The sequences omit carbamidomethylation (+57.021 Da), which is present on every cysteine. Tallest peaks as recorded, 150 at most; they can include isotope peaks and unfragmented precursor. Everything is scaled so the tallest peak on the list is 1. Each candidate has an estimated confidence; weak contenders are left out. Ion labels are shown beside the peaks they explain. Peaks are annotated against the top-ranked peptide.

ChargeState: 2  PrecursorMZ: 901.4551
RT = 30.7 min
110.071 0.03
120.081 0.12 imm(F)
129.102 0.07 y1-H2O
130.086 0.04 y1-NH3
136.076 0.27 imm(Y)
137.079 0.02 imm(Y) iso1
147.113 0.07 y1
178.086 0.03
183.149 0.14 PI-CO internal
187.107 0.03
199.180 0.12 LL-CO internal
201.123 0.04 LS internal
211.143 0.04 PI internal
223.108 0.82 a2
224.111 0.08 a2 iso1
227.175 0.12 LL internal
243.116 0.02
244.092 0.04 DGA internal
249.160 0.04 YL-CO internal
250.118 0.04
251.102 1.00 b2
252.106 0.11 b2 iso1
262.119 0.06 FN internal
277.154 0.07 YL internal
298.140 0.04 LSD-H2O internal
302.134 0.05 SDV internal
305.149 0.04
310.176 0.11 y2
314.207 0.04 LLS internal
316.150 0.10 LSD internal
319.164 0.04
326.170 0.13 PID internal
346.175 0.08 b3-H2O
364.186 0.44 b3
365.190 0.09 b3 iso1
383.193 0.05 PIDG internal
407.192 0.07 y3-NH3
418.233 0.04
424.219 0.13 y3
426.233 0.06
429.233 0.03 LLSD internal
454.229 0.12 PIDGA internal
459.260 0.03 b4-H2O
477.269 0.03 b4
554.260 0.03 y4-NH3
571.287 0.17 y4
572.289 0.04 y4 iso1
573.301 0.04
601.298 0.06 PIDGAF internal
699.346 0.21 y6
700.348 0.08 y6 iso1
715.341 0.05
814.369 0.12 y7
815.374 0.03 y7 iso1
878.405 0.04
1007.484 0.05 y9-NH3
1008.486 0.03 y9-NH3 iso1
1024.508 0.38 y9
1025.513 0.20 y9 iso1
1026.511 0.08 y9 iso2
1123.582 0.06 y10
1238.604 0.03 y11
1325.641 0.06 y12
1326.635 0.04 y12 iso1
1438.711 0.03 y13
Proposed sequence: SYLLSDVPIDGAFNYK
Posterior probability: 99%
Other candidates: none close
Monoisotopic mass: 1800.8934 Da
Error: +1.2 ppm
Matched intensity: 94%
Cleavages seen: 12 of 15
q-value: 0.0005
Neutral mass: 1800.896 Da

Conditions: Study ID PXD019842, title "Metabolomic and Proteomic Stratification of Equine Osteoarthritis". Sample organism: Equus caballus. The digestion used trypsin. Analysis was carried out on Q Exactive.